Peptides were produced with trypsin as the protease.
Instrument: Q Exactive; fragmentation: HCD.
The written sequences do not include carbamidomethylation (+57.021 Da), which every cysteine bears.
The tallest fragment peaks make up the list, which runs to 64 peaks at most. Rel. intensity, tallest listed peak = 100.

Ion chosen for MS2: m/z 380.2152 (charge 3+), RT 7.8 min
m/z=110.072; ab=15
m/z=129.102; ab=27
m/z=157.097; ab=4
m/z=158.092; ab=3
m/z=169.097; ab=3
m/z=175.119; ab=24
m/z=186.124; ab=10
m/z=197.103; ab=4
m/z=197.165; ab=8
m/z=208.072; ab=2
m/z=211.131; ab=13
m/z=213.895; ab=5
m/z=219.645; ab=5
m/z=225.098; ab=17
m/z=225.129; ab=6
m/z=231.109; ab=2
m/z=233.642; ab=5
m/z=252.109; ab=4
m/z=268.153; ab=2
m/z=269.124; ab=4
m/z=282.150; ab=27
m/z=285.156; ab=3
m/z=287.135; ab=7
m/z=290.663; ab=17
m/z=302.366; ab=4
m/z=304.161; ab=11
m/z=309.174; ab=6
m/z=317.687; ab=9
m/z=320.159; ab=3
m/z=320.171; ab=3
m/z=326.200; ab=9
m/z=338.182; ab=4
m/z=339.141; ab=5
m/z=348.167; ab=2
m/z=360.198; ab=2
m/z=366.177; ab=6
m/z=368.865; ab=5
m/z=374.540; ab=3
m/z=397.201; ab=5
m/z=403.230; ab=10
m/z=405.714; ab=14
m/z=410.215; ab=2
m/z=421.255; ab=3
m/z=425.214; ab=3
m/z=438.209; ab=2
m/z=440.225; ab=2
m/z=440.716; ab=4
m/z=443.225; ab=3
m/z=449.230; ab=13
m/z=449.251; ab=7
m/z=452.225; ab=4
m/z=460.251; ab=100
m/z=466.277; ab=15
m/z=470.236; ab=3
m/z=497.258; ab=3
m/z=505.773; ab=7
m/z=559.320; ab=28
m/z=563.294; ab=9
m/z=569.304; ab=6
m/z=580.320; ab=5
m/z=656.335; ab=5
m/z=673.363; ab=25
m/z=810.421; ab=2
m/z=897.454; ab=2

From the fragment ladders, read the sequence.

The 3+ precursor ion, m/z 380.2152, has neutral mass 1137.624 Da.

y series, C-terminal end first, starting from the mass of water plus a proton (19.018):
y1 175.119: +156.101 = R
y2 304.161: +129.042 = E
y3 403.230: +99.069 = V
y4 460.251: +57.021 = G
y5 559.320: +99.069 = V
y6 673.363: +114.043 = N
y7 810.421: +137.058 = H
y8 897.454: +87.033 = S
Mass difference, last y ion to MH+: 241.18 = a gap, perhaps K + L/I

Start at 1.007 (a proton) and follow the b series from the N-terminus:
b(n) 466.277: +465.270 = a stretch of undetermined residues
b(n) 580.320: +114.043 = N

Result: (241.18 Da)SHNVGVER, incomplete where a mass is shown.

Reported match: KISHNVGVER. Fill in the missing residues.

KI accounts for the 241.18 gap (calc. 241.179).
Calculated mass 1137.625 Da; observed 1137.624 Da.

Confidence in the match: 99%
Peak assignments: 110.072: imm. H; 129.102: internal VG-CO; 157.097: internal VG; 158.092: y(1)-NH3+; 175.119: y(1)+; 197.103: internal SH-CO; 225.098: internal SH; 225.129: b(4)-NH3++; 233.642: b(4)++; 252.109: internal HN; 282.150: b(5)-NH3++; 287.135: y(2)-NH3+; 290.663: b(5)++; 304.161: y(2)+; 320.171: internal ISH-H2O; 338.182: internal ISH; 339.141: internal SHN; 360.198: b(7)-NH3++; 374.540: precursor-NH3+++; 397.201: y(7)-NH3++; 403.230: y(3)+; 405.714: y(7)++; 438.209: internal SHNV; 440.225: y(8)-H2O++; 440.716: y(8)-NH3++; 443.225: y(4)-NH3+; 449.230: y(8)++; 449.251: b(4)-NH3+; 452.225: internal ISHN; 460.251: y(4)+; 466.277: b(4)+; 497.258: y(9)-NH3++; 505.773: y(9)++; 559.320: y(5)+; 563.294: b(5)-NH3+; 580.320: b(5)+; 656.335: y(6)-NH3+; 673.363: y(6)+; 810.421: y(7)+; 897.454: y(8)+